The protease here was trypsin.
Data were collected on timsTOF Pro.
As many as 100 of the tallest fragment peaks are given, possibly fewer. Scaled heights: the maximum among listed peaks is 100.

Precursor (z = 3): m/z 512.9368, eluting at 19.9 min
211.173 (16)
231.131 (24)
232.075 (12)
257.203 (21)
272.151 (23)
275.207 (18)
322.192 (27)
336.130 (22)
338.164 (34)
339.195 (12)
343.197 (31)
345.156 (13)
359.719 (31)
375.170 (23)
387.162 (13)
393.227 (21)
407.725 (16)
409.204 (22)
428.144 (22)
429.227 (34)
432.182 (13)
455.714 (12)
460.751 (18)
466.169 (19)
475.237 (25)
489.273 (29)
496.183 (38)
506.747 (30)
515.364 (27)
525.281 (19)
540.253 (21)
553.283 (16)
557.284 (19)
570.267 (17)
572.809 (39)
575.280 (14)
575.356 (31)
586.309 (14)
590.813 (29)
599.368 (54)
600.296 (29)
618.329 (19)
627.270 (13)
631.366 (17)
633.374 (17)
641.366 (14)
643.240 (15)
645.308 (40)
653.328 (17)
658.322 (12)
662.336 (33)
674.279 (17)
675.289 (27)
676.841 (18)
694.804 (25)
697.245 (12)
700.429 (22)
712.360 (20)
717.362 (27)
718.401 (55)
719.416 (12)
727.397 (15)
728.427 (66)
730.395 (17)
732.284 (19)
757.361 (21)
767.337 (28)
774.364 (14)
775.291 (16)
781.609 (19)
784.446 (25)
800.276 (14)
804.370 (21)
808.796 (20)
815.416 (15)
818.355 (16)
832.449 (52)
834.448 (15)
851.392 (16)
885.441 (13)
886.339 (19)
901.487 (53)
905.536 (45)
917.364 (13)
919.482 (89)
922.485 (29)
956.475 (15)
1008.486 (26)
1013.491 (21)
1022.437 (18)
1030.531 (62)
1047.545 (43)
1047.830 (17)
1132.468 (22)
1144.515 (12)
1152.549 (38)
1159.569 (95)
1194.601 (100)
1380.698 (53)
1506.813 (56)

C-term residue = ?
K (lysine).

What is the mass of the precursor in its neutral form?
Computed: 1535.789 Da. Method: (m/z − 1.00728) × 3.

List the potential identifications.
* ITQFQSNSGADLKK | near certain, 99%

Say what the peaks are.
275.207 y2; 343.197 b3; 407.725 y8-H2O++; 618.329 b5; 631.366 y6; 653.328 y12-NH3++; 712.360 y13++; 718.401 y7; 815.416 y8-NH3; 832.449 y8; 901.487 y9-H2O; 919.482 y9; 1030.531 y10-NH3; 1047.545 y10; 1132.468 b11-NH3; 1194.601 y11

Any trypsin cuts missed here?
1, C-terminal to K13.